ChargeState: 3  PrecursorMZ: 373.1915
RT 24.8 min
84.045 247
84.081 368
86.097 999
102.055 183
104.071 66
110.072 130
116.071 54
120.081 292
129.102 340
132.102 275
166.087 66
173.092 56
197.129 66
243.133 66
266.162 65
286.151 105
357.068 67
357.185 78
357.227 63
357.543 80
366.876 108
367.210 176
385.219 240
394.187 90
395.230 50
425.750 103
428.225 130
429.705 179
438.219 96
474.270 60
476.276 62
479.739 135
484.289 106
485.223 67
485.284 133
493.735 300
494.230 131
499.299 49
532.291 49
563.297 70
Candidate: AERSAEEGRL, 0.90
Modifications: none | Elemental formula: C44H76N16O18 | Calculated mass: 1116.5523 Da | Precursor mass error: +0.3 ppm | Bonds covered: 3 of 9 | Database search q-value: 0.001 | Organism: Homo sapiens | Neutral mass: 1116.553 Da | Order taken from the database: A1-R3, S4-E6, E7-R9
Fragment matches:
132.102	y1
474.270	y4
357.185	b3
493.735	b9^2
485.223	b9-NH3^2
173.092	a2
84.045	E-H2O immonium
86.097	L/I immonium
102.055	E immonium
Probable second peptide in the scan: REVVTHKTF, 3+, precursor 372.88. Ions: y1 166.087, b2 286.151, b3 385.219, y3 395.230, b4 484.289, y4 532.291

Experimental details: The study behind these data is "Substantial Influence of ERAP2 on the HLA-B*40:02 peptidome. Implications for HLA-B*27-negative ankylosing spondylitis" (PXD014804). Taxonomy: Homo sapiens. Experimental condition: strain: HMy2.C1R transfected with HLA-B*40:02; material: B lymphoblastoid cells; extract: HLA class I-bound peptides (W6/32 immunoaffinity, acid elution). No digest: the peptides were measured without adding a protease. Peptides were fragmented with HCD and the spectra were recorded on Q Exactive.